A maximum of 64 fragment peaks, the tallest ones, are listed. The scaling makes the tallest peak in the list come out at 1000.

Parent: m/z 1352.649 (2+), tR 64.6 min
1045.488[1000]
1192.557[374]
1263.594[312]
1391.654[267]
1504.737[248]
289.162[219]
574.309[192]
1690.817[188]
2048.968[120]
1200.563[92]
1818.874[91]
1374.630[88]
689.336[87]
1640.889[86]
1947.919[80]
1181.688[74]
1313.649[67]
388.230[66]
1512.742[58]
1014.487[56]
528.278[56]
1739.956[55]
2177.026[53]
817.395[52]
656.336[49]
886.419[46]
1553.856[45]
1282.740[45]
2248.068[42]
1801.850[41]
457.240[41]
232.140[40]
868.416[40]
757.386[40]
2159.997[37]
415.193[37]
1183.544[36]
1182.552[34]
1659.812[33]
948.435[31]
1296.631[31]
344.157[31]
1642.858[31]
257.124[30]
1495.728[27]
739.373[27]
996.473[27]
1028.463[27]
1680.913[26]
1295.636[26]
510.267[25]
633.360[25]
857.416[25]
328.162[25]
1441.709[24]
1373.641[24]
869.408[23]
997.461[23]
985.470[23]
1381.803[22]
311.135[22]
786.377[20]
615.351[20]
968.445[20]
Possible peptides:
  LSQQAQTEQWLQAFPMQDWVGGR	0.99
Modifications: none
Chemical formula: C120H178N34O36S
Monoisotopic mass: 2703.2864 Da
Matched intensity: 90%
Bonds covered: 18 of 22
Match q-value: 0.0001
Taxon: Synechocystis sp.
Fragment annotation: 232.140 y2 | 289.162 y3 | 388.230 y4 | 574.309 y5 | 689.336 y6 | 817.395 y7 | 948.435 y8 | 1045.488 y9 | 1192.557 y10 | 1263.594 y11 | 1391.654 y12 | 1504.737 y13 | 1690.817 y14 | 1818.874 y15 | 1947.919 y16 | 2048.968 y17 | 2177.026 y18 | 2248.068 y19 | 457.240 b4 | 528.278 b5 | 656.336 b6 | 757.386 b7 | 886.419 b8 | 1014.487 b9 | 1200.563 b10 | 1313.649 b11 | 1441.709 b12 | 1512.742 b13 | 1659.812 b14 | 1028.463 y9-NH3 | 1373.641 y12-H2O | 1374.630 y12-NH3 | 1801.850 y15-NH3 | 2159.997 y18-NH3 | 510.267 b5-H2O | 739.373 b7-H2O | 868.416 b8-H2O | 869.408 b8-NH3 | 996.473 b9-H2O | 997.461 b9-NH3 | 1182.552 b10-H2O | 1183.544 b10-NH3 | 1295.636 b11-H2O | 1296.631 b11-NH3 | 1495.728 b13-NH3 | 257.124 int(QQ) | 328.162 int(QQA) | 344.157 int(SQQ) | 415.193 int(SQQA)

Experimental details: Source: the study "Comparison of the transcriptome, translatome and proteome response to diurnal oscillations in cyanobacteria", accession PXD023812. The sample was taken from Synechocystis sp. PCC 6803 substr. GT-I. Recorded for this sample: strain: PCC 6803 substrain GT-I; material: cells; medium: BG-11; setting: turbidostat photobioreactor, artificial day-night light regime, 7% CO2. The sample was digested using trypsin. These are HCD spectra acquired on Q Exactive HF.